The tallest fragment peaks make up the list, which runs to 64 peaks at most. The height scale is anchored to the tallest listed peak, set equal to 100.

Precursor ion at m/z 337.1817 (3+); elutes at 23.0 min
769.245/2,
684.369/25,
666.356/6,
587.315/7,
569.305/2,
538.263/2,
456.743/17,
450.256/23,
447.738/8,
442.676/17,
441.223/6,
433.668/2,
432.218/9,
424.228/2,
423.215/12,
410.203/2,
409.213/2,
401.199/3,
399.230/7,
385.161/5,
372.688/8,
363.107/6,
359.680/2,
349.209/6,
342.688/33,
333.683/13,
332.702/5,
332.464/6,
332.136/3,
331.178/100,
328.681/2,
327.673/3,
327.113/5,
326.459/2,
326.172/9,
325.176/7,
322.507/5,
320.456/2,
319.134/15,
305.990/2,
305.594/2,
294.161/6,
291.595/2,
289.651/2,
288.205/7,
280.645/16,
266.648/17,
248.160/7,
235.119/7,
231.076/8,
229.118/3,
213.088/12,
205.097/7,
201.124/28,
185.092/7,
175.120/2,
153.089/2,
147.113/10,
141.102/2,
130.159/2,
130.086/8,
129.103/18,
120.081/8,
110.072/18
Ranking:
* PDLPHTTTK	very high, 99%
Mods: none | Chemical formula: C44H72N12O15 | Error: -0.7 ppm | Backbone bonds with an ion: 8 of 8 | Protein match: Protein kinase C and casein kinase substrate in neurons protein 1 (PACSIN1, Q9BY11) | Protein's organism: Homo sapiens | Precursor neutral mass: 1008.523 Da | Order taken from the database: none
What each peak is:
769.245/2 ?,
684.369/25 y6,
666.356/6 y6-18,
587.315/7 y5,
569.305/2 y5-18,
538.263/2 internal PHTTT,
456.743/17 y8(2+),
450.256/23 y4,
447.738/8 y8-18(2+),
442.676/17 ?,
441.223/6 ?,
433.668/2 ?,
432.218/9 b8(2+),
424.228/2 ?,
423.215/12 b8-18(2+),
410.203/2 ?,
409.213/2 ?,
401.199/3 ?,
399.230/7 y7(2+),
385.161/5 ?,
372.688/8 b7-18(2+),
363.107/6 ?,
359.680/2 ?,
349.209/6 y3,
342.688/33 y6(2+),
333.683/13 y6-18(2+),
332.702/5 ?,
332.464/6 ?,
332.136/3 ?,
331.178/100 precursor-18(3+),
328.681/2 ?,
327.673/3 ?,
327.113/5 ?,
326.459/2 ?,
326.172/9 b3,
325.176/7 ?,
322.507/5 ?,
320.456/2 ?,
319.134/15 ?,
305.990/2 ?,
305.594/2 ?,
294.161/6 y5(2+),
291.595/2 ?,
289.651/2 ?,
288.205/7 ?,
280.645/16 b5(2+),
266.648/17 ?,
248.160/7 y2,
235.119/7 internal PH,
231.076/8 ?,
229.118/3 internal DL,
213.088/12 b2,
205.097/7 ?,
201.124/28 internal DL-28,
185.092/7 a2,
175.120/2 ?,
153.089/2 ?,
147.113/10 y1,
141.102/2 ?,
130.159/2 ?,
130.086/8 y1-17,
129.103/18 y1-18,
120.081/8 ?,
110.072/18 immonium H

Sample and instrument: Sample organism: Homo sapiens. Fragmentation by HCD.